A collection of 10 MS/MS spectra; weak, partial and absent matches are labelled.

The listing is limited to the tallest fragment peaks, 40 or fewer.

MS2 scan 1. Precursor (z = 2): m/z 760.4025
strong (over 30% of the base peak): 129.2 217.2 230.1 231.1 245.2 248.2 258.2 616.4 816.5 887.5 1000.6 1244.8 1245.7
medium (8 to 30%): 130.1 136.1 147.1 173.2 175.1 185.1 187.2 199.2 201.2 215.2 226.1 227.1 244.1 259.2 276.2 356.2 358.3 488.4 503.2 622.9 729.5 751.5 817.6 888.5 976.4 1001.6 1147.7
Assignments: no assignments
Peptide: no reliable match

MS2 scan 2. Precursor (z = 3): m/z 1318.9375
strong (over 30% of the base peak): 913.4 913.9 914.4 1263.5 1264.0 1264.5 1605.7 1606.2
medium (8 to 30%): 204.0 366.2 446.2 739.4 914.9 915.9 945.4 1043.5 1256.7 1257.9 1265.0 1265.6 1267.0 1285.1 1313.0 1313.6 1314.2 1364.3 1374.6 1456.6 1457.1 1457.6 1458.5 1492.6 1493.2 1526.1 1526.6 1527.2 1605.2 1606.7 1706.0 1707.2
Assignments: 446.2 -> b3+, 1043.5 -> b9+, 1264.0 -> y24++, 1313.6 -> b12-NH3+ or y25++, 1457.1 -> y28++, 1492.6 -> y29++, 1526.6 -> b14+, 1605.7 -> y31++, 1706.0 -> y33++
Peptide: WMQVSNPEAGETVPGGQAQTGASTE[Methyl]SGRQEWSSTHPR, doubtful / WMQVSNPEAGETVPGGQAQTGASTESGRQE[Methyl]WSSTHPR, doubtful / WMQVSNPEAGETVPGGQAQTGASTESGR[Methyl]QEWSSTHPR, doubtful
The peaks do not settle the modification site.

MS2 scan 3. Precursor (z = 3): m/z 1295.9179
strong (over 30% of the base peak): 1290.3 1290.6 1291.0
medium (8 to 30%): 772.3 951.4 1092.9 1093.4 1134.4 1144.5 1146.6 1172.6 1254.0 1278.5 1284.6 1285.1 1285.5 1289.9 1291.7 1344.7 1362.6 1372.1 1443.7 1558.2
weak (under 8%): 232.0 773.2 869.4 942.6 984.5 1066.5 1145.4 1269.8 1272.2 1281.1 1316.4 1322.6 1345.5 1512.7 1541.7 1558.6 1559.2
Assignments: 232.0 -> y2+, 772.3 -> y7+, 773.2 -> y7+ M+1, 951.4 -> y18++, 1093.4 -> b21++, 1134.4 -> b10-H2O+, 1144.5 -> y10+, 1290.3 -> precursor-H2O+++, 1344.7 -> y12+, 1362.6 -> b27-H2O++, 1372.1 -> b27++, 1558.2 -> b30++
Peptide: EQDRAHQTGETVTGSGTQTQ[Deamidated]AGATQTVEQDSSHQTGR, doubtful / EQDRAHQTGETVTGSGTQTQAGATQ[Deamidated]TVEQDSSHQTGR, doubtful / EQDRAHQTGETVTGSGTQ[Deamidated]TQAGATQTVEQDSSHQTGR, doubtful / EQ[Deamidated]DRAHQTGETVTGSGTQTQAGATQTVEQDSSHQTGR, doubtful
The peaks do not settle the modification site.

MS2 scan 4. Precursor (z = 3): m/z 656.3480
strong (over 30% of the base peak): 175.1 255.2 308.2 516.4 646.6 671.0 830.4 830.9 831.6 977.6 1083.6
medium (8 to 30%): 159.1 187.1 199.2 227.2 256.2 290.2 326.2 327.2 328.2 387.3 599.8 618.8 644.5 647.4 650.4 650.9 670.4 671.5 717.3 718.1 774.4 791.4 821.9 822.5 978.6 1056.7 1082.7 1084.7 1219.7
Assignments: no assignments
Peptide: no reliable match

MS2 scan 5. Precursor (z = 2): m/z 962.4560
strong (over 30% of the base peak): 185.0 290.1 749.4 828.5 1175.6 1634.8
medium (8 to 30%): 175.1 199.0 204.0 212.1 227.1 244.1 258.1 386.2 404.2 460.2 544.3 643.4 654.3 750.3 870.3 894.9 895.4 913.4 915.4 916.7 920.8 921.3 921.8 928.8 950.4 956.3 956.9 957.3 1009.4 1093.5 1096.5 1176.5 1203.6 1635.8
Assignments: 175.1 -> b2+, 290.1 -> y3+, 386.2 -> y4-H2O+, 404.2 -> y4+, 749.4 -> y7+, 750.3 -> y7+ M+1, 828.5 -> b10+, 895.4 -> y8-NH3+, 915.4 -> b11+, 1009.4 -> y9+, 1096.5 -> y10+, 1175.6 -> b13+, 1176.5 -> b13+ M+1, 1634.8 -> b17+, 1635.8 -> b17+ M+1
Peptide: SSKGGPGSAVSPYPTFNPSS, fairly confident

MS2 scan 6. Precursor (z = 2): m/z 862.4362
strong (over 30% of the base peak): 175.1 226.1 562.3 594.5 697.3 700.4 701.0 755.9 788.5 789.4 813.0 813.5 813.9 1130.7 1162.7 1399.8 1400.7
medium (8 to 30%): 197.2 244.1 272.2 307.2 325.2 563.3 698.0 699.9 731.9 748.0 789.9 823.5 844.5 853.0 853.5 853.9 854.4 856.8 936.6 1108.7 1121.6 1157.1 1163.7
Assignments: 197.2 -> b2+, 307.2 -> b3-H2O+, 325.2 -> b3+, 562.3 -> y5+, 563.3 -> y5+ M+1, 594.5 -> b6+, 700.4 -> y13++, 788.5 -> y7+, 789.4 -> y7+ M+1, 813.0 -> y15++, 823.5 -> b8+, 853.5 -> precursor-H2O++, 936.6 -> b9+, 1130.7 -> y10+, 1162.7 -> b11+, 1163.7 -> b11+ M+1, 1399.8 -> y13+, 1400.7 -> y13+ M+1
Peptide: VPQPGN[Deamidated]TKIPEPGC[Carbamidomethyl]TK, confident

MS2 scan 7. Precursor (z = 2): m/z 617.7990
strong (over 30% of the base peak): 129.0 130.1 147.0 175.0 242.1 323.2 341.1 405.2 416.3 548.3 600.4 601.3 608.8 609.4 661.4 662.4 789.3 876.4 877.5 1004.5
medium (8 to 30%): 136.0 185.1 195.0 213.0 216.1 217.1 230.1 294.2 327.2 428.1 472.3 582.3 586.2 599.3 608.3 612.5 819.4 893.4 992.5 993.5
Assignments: 175.0 -> y1+, 213.0 -> b2-H2O+, 341.1 -> b3-H2O+, 405.2 -> y3+, 428.1 -> b4-H2O+, 548.3 -> y4+, 608.8 -> precursor-H2O++, 661.4 -> y5+, 662.4 -> y5+ M+1, 789.3 -> y6+, 876.4 -> y7+, 877.5 -> y7+ M+1, 1004.5 -> y8+
Peptide: ETQSQLE[Methyl]TER, fairly confident

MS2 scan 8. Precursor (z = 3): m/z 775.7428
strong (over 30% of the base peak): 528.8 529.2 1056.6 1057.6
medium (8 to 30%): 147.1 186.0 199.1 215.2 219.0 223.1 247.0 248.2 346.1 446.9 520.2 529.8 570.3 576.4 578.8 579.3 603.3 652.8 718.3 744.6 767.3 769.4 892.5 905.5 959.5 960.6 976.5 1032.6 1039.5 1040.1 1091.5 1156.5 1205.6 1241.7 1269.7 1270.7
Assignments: 147.1 -> y1+, 186.0 -> b2+, 248.2 -> y2+, 446.9 -> b8++, 529.2 -> y9++, 576.4 -> y10-H2O++, 578.8 -> b10++, 892.5 -> b8+, 959.5 -> y8+, 960.6 -> y8+ M+1, 1039.5 -> b18++ or y9-NH3+, 1056.6 -> y9+, 1057.6 -> y9+ M+1, 1156.5 -> b10+, 1269.7 -> b11+, 1270.7 -> y11+
Peptide: GQPREPQVYTLPPSRDE[Methyl]LTK, doubtful / GQPREPQVYTLPPSR[Methyl]DELTK, doubtful / GQPREPQVYTLPPSRD[Methyl]ELTK, doubtful
The peaks do not settle the modification site.

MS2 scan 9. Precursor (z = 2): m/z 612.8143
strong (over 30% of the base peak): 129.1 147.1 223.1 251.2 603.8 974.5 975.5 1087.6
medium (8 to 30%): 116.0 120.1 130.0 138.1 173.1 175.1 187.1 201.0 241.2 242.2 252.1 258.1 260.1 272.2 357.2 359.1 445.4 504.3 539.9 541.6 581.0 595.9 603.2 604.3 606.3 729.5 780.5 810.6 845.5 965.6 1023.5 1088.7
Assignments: 129.1 -> y1-H2O+, 147.1 -> y1+, 223.1 -> a2+, 242.2 -> y2-H2O+, 251.2 -> b2+, 260.1 -> y2+, 445.4 -> y4+, 539.9 -> b9++, 603.8 -> precursor-H2O++, 780.5 -> b6+, 845.5 -> y7+, 965.6 -> b8+, 974.5 -> y8+, 975.5 -> y8+ M+1, 1087.6 -> y9+, 1088.7 -> y9+ M+1
Peptide: HLEEQE[Methyl]GQLK, tentative / HLEE[Methyl]QEGQLK, tentative / HLE[Methyl]EQEGQLK, doubtful
The peaks do not settle the modification site.

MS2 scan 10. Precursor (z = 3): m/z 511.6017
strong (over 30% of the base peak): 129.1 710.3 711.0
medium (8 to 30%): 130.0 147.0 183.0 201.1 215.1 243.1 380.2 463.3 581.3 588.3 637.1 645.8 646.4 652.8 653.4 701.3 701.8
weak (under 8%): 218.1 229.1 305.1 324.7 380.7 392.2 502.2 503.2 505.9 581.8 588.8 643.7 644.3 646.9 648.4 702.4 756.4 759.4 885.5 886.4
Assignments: no assignments
Peptide: no peptide assigned

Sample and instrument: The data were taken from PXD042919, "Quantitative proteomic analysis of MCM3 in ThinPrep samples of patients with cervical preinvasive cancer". The biological material was derived from Homo sapiens. enzyme=trypsin. Expect fragment mass errors of up to 0.5 m/z.